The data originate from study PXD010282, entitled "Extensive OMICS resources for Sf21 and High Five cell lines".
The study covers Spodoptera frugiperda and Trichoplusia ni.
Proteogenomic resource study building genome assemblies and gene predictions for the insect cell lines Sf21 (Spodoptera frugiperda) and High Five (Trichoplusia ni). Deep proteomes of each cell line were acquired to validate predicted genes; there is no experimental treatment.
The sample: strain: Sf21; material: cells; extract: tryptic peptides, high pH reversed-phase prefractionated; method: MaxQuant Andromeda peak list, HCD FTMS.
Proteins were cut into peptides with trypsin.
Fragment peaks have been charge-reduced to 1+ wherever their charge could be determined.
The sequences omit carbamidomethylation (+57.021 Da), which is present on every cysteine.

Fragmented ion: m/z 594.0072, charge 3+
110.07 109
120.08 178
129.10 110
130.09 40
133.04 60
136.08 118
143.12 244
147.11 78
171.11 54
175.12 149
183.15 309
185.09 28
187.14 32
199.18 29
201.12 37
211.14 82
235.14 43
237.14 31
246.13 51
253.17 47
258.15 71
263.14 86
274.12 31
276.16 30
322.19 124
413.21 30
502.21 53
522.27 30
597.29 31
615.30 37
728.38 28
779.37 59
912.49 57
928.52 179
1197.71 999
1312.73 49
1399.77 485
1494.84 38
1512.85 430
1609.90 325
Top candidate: GLPLSDIRPTLSNLQR
Conf.: probable
Molecular formula: C77H134N24O24
Theoretical neutral mass: 1779.0003 Da
Precursor mass error: -0.3 ppm
Backbone bonds with an ion: 7 of 15
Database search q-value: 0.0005
From protein: Uncharacterized protein LOC118276698 isoform X1 (LOC118276698, A0A9R0DZ17)
Residues: 675-690
Observed mass: 1779.000 Da
Order not fixed by the main ion series: G1-L2, I7-R8, P9-Q15
Identified fragments: 175.12 y1+; 928.52 y8+; 1197.71 y10+; 1312.73 y11+; 1399.77 y12+; 1512.85 y13+; 1609.90 y14+; 171.11 b2+; 1494.84 y13-H2O+; 143.12 a2+; 183.15 int LP-CO; 201.12 int LS; 211.14 int LP; 413.21 int PLSD